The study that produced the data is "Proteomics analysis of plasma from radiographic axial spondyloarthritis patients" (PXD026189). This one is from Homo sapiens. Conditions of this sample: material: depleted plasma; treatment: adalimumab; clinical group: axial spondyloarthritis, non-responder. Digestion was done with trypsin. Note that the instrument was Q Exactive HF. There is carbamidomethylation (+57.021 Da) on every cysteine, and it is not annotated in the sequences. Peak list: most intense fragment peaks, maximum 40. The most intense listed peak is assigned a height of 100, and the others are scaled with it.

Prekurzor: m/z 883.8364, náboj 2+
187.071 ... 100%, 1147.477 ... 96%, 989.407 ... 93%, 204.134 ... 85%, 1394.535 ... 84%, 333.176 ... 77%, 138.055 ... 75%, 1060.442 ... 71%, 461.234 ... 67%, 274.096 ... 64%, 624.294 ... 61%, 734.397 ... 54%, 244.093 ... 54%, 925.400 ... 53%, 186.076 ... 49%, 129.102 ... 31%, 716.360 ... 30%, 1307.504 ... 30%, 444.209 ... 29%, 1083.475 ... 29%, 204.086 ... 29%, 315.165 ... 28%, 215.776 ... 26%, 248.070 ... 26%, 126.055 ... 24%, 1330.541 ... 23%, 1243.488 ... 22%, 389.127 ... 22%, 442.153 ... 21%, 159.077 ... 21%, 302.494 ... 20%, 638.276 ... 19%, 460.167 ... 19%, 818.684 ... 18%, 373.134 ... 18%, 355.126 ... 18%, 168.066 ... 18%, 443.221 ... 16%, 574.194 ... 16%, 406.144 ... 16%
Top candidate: ADGESCSASM(+15.99)MYQEGK
P(correct): 75%
Alternatives: ADGESCSASMM(+15.99)YQEGK (confidence 25%)
Protein's organism: Homo sapiens
Assigned peaks (first sequence):
204.134  y2
333.176  y3
461.234  y4
624.294  y5
989.407  y8
1060.442  y9
1147.477  y10
1307.504  y11
1394.535  y12
187.071  b2
244.093  b3
373.134  b4
460.167  b5
129.102  y1-H2O
315.165  y3-H2O
443.221  y4-H2O
444.209  y4-NH3
925.400  y8-CH4SO
1083.475  y10-CH4SO
1330.541  y12-CH4SO
355.126  b4-H2O
442.153  b5-H2O
159.077  a2
248.070  int(SC)
389.127  int(DGES)